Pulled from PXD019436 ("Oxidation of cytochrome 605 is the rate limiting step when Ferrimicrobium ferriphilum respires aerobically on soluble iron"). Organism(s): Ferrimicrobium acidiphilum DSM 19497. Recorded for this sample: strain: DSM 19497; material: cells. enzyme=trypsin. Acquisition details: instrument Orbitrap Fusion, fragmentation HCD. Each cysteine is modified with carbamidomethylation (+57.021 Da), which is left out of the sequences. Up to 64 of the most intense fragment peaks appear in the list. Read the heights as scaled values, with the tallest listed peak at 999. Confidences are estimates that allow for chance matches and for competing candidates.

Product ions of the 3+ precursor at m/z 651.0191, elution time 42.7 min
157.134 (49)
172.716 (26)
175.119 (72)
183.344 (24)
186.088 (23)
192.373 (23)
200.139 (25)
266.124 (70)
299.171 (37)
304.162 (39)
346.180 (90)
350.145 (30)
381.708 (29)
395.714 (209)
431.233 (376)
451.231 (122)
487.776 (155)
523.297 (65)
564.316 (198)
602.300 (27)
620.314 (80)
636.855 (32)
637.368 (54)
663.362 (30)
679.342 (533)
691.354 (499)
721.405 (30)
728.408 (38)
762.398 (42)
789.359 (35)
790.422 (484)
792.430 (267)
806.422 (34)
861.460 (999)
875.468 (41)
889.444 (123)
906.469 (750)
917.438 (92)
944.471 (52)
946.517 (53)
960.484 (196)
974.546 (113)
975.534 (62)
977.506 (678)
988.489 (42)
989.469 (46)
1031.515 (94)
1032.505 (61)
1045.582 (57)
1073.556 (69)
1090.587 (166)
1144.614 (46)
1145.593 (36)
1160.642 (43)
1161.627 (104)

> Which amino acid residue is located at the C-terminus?
Arginine (R).

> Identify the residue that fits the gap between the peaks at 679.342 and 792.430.
The match is leucine or isoleucine (L/I): gap 113.088, residue mass 113.084.

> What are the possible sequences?
1) AGHPVSAAVALANLDIFER, confident

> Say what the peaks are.
175.119 y1, 186.088 int AN, 266.124 b3, 299.171 int LAN, 304.162 y2, 346.180 b8^2, 395.714 b9^2, 431.233 b10^2, 451.231 y3, 487.776 b11^2, 523.297 b12^2, 564.316 y4, 602.300 b7-18, 620.314 b7, 636.855 b14^2, 663.362 a8, 679.342 y5, 691.354 b8, 790.422 b9, 792.430 y6, 861.460 b10, 889.444 y7-17, 906.469 y7, 960.484 y8-17, 974.546 b11, 977.506 y8, 1045.582 b12, 1073.556 y9-17, 1090.587 y9, 1161.627 y10

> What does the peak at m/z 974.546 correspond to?
At m/z 974.546 the ion is b11, which denotes the first 11 residues (AGHPVSAAVAL), charge 1+.

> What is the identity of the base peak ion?
At m/z 861.460: b10, corresponding to the first 10 residues (AGHPVSAAVA), charge 1+.

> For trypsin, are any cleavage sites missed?
No.